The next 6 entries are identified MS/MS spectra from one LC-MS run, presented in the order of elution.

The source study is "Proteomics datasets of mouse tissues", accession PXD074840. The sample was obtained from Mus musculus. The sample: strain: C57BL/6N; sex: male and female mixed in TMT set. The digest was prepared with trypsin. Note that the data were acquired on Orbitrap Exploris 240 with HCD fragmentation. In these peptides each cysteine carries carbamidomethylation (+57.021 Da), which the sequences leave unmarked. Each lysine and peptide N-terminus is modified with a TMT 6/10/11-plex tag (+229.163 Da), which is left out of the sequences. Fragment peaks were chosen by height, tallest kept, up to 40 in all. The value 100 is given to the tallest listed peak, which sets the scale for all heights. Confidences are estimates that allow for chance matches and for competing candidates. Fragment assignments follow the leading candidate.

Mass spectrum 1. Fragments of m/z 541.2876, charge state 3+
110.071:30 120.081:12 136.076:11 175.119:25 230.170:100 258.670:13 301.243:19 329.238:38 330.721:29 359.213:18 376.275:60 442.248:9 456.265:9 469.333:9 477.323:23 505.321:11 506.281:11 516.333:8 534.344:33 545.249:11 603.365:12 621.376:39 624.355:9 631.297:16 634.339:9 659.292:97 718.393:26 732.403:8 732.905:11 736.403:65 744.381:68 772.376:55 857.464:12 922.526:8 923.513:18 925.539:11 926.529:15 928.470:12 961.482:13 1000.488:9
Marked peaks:
m/z 120.081: F immonium
m/z 175.119: y1+
m/z 230.170: cleaved tag
m/z 359.213: b1+
m/z 506.281: b2+
m/z 634.339: b3+
What it could be:
#1 EFQEQLESARR (0.90)
Protein's organism: Mus musculus
Order not fixed by the main ion series: E4-R10

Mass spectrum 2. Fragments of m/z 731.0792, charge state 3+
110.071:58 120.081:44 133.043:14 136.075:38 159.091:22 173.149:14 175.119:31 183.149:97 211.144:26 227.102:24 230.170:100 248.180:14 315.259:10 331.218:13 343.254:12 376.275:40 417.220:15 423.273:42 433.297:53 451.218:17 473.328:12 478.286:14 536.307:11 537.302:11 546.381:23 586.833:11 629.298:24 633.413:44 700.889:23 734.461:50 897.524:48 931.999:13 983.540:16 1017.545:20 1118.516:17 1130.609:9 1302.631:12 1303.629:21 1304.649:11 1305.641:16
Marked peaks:
m/z 230.170: cleaved tag
m/z 376.275: y1+
m/z 423.273: y5++
m/z 931.999: y14++
m/z 1130.609: b8+
What it could be:
#1 VTSLEEELTDLRAEK (0.90)
Protein's organism: Mus musculus
Order not fixed by the main ion series: T2-L8, T9-D10, L11-E14

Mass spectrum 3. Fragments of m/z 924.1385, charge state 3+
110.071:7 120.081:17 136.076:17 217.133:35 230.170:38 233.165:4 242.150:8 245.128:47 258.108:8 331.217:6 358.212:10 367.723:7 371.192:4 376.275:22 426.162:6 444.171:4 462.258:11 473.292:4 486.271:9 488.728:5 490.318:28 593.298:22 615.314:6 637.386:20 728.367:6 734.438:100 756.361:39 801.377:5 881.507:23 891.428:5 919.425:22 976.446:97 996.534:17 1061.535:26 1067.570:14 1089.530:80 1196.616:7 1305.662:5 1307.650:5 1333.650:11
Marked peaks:
m/z 120.081: F immonium
m/z 136.076: Y immonium
m/z 217.133: int(PF-CO)
m/z 230.170: cleaved tag
m/z 242.150: int(IQ)
m/z 245.128: int(PF)
m/z 258.108: int(QE)
m/z 331.217: b1+
m/z 358.212: int(LPF)
m/z 367.723: y4++
m/z 371.192: int(IQE)
m/z 376.275: y1+
m/z 444.171: int(QEAD)
m/z 462.258: b2+
m/z 473.292: y2-NH3+
m/z 486.271: int(PFIQ)
m/z 490.318: y2+
m/z 593.298: b3+
m/z 615.314: int(PFIQE)
m/z 637.386: y3+
m/z 728.367: a4+
m/z 734.438: y4+
m/z 756.361: b4+
m/z 881.507: y5+
m/z 891.428: a5+
m/z 919.425: b5+
m/z 976.446: b6+
m/z 996.534: y6+
m/z 1061.535: a7+
m/z 1067.570: y7+
m/z 1089.530: b7+
m/z 1196.616: y8+
m/z 1305.662: a9+
m/z 1307.650: y9-NH3+
m/z 1333.650: b9+
What it could be:
#1 TMMYYGLPFIQEADFPFNK (0.99)
Protein's organism: Mus musculus
Order not fixed by the main ion series: P8-F9, I10-Q11

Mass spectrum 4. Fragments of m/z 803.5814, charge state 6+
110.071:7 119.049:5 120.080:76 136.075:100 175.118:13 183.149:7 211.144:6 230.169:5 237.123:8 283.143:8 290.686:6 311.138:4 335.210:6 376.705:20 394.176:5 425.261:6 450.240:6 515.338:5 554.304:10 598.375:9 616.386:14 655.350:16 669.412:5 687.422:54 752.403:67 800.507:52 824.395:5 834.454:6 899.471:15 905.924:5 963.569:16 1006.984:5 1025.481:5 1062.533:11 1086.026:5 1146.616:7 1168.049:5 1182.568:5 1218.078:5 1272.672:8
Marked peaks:
m/z 110.071: H immonium
m/z 120.080: F immonium
m/z 136.075: Y immonium
m/z 175.118: y1+
m/z 183.149: int(PL-CO)
m/z 211.144: int(PL)
m/z 230.169: cleaved tag
m/z 283.143: int(YF-CO)
m/z 311.138: int(YF)
m/z 376.705: y6++
m/z 425.261: y3+
m/z 450.240: y7++
m/z 515.338: b3+
m/z 554.304: y4+
m/z 598.375: b4-H2O+
m/z 616.386: b4+
m/z 655.350: y5+
m/z 669.412: b5-H2O+
m/z 687.422: b5+
m/z 752.403: y6+
m/z 800.507: b6+
m/z 899.471: y7+
m/z 963.569: b7+
m/z 1062.533: y8+
m/z 1272.672: y10+
What it could be:
#1 LATTALYFTYSALEEEMDRNKDHPAFAPLYFPTELHR (0.90)
Protein's organism: Mus musculus
Order not fixed by the main ion series: L1-T3, F8-A27, P28-L29, L35-H36

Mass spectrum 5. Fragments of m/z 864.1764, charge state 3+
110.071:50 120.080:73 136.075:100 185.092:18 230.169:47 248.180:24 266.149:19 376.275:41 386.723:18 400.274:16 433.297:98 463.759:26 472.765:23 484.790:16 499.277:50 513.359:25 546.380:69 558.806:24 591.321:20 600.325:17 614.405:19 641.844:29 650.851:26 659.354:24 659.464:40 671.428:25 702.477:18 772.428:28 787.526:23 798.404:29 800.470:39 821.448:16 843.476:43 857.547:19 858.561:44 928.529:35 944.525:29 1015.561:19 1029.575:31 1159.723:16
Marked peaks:
m/z 230.169: cleaved tag
m/z 376.275: y1+
m/z 433.297: y2+
m/z 546.380: y3+
m/z 659.354: b4+
m/z 659.464: y4+
m/z 787.526: y5+
m/z 843.476: b6+
m/z 858.561: y6+
m/z 944.525: b7+
m/z 1015.561: b8+
m/z 1159.723: y9+
What it could be:
#1 SVENLATATTTLTSLAQLLGK (0.99)
Protein's organism: Mus musculus
Order not fixed by the main ion series: S1-N4, L5-A6, T9-L12, T13-L15

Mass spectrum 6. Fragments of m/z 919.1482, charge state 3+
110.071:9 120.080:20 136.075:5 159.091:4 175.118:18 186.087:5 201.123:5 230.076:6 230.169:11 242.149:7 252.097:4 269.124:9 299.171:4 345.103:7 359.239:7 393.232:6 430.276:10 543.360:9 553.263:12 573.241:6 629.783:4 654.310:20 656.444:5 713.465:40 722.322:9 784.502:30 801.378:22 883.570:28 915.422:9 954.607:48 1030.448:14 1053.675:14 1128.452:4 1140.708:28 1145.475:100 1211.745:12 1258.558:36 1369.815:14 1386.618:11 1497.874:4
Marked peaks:
m/z 120.080: F immonium
m/z 136.075: Y immonium
m/z 175.118: y1+
m/z 186.087: int(QG)
m/z 230.076: int(ND)
m/z 230.169: cleaved tag
m/z 242.149: int(IQ)
m/z 299.171: int(IQG)
m/z 345.103: int(NDD)
m/z 359.239: y3+
m/z 393.232: b1+
m/z 430.276: y4+
m/z 543.360: y5+
m/z 553.263: b2+
m/z 654.310: b3+
m/z 656.444: y6+
m/z 713.465: y7+
m/z 784.502: y8+
m/z 801.378: b4+
m/z 883.570: y9+
m/z 915.422: b5+
m/z 954.607: y10+
m/z 1030.448: b6+
m/z 1053.675: y11+
m/z 1128.452: b7-NH3+
m/z 1140.708: y12+
m/z 1145.475: b7+
m/z 1211.745: y13+
m/z 1258.558: b8+
m/z 1369.815: y15+
m/z 1386.618: b9+
m/z 1497.874: y16+
What it could be:
#1 YCTFNDDIQGTASVAVAGLLAALR (0.99)
Protein's organism: Mus musculus
Order not fixed by the main ion series: G10-T11, A22-L23